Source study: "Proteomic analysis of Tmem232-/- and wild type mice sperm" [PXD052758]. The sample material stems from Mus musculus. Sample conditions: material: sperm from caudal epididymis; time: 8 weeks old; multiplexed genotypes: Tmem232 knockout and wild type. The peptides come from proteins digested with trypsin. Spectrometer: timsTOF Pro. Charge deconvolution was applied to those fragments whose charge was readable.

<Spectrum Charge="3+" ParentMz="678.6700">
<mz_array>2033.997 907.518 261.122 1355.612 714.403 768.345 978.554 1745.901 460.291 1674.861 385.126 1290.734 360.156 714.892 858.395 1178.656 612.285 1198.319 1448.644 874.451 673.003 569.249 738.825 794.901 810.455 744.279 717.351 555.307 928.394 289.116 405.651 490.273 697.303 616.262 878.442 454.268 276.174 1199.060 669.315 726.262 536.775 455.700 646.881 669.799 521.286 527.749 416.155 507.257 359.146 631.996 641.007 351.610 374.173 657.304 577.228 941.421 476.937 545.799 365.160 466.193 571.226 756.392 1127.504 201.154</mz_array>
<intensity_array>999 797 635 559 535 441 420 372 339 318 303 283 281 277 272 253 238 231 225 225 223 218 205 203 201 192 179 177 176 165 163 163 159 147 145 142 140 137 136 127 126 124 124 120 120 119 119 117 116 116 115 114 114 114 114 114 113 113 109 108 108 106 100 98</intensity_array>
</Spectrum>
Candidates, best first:
1. [Delta:H(2)C(2)]-DFASC[Carbamidomethyl]HLAQAPNHVVVSR, probability 80%
Explained peaks: 2033.997 parent | 907.518 y(8) | 261.122 a(2) | 714.403 y(13)++ | 978.554 y(9) | 1745.901 y(16) | 460.291 y(4) | 1674.861 y(15) | 1290.734 y(12) | 360.156 b(3) | 673.003 parent-NH3+++ | 810.455 y(7) | 744.279 b(6) | 928.394 b(8) | 289.116 b(2) | 454.268 y(8)++ | 726.262 b(6)-H2O | 455.700 b(8)-H2O++ | 669.799 b(12)++ | 1127.504 b(10)